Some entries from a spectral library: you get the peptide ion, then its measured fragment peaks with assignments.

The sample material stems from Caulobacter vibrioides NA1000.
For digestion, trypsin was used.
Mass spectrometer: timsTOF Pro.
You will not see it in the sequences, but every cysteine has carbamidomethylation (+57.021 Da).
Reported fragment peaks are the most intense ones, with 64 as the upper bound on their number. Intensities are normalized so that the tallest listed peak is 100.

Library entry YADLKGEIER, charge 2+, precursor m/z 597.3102
207.114,1 a2+
208.113,2
211.109,1
243.087,2
279.097,1
281.217,1
298.173,1
324.191,6
342.204,3
350.133,5 b3+
410.808,2
417.239,1 y3+
419.172,2
420.831,1
422.743,1 y7++
422.756,1
429.267,1
435.230,2
435.255,1
455.231,1
462.231,1
463.223,4 b4+
480.264,1 y8++
481.267,3
484.719,2
502.715,2
510.778,1
510.850,2
543.739,1
552.763,1
555.730,2
562.827,1
563.334,1
577.255,5
577.271,3
581.797,2
585.497,1
588.298,4 p-H2O++
588.359,1
588.808,3 p-NH3++
599.298,1
599.824,3
603.311,18 y5+
610.190,1
610.205,1
644.851,1
655.312,1
674.273,3
689.350,2
692.287,15
693.373,1
720.362,1
731.403,16 y6+
732.350,1
752.396,2
844.486,5 y7+
855.347,24
872.418,2
959.520,4 y8+
968.426,12
968.453,2
982.457,1
1030.560,14 y9+
1193.616,100 p+
Conf.: 0.99